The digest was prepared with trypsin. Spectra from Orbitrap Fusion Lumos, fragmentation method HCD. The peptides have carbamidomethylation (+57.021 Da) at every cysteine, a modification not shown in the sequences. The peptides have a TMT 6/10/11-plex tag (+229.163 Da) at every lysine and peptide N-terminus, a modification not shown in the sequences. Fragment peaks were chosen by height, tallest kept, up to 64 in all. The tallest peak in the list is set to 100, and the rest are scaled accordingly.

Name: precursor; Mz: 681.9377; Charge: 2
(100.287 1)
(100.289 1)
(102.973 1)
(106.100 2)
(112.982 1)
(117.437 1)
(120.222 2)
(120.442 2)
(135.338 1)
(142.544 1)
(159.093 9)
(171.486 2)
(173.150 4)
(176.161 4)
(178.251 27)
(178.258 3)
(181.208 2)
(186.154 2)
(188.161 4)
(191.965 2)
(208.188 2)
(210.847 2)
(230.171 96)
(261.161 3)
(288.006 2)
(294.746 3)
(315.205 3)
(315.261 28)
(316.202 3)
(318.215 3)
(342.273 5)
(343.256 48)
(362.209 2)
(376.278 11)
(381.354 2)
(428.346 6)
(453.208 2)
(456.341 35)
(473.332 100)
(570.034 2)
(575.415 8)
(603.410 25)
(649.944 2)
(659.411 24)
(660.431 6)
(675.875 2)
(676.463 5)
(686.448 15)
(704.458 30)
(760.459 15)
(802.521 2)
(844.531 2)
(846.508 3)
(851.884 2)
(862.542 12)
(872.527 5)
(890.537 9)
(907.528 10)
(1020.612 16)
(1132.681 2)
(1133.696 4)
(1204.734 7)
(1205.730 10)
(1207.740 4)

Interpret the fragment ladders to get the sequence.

The precursor sits at m/z 681.9377 with charge 2+, so the neutral mass is 1361.861 Da.

y-ion series, C-terminus onward, starting at 19.018 (water plus a proton):
y1 376.278: +357.260 = K(+229.16)
y2 473.332: +97.054 = P
y3 659.411: +186.079 = W
y4 760.459: +101.048 = T
y5 907.528: +147.069 = F
y6 1020.612: +113.084 = L/I
Last y ion to whole peptide (MH+): 342.26 = L/I with the terminal +229.16

b ions, from the N-terminus, starting at a proton (1.007):
b1 343.256: +342.249 = L/I with the terminal +229.16
b2 456.341: +113.085 = L/I
b3 603.410: +147.069 = F
b4 704.458: +101.048 = T
b5 890.537: +186.079 = W
Gap between the last b ion and the whole peptide (MH+, less water): 454.32 = possibly K(+229.16) + P (order not shown)

Answer: the peptide is ILFTWPK, with calculated mass 1361.848 Da. These steps cannot tell L from I.

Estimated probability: 0.99
Annotated peaks: y2 473.332; whole tag 230.171; b1 343.256; b2 456.341; b4 704.458; a1 315.261; b3 603.410; y3 659.411; y6 1020.612; y4 760.459; b4-18 686.448; a5 862.542; y1 376.278; y5 907.528; b5 890.537; Imm-W 159.093; a3 575.415; a2 428.346; b5-18 872.527; a4 676.463; internal LF 261.161; internal LFT 362.209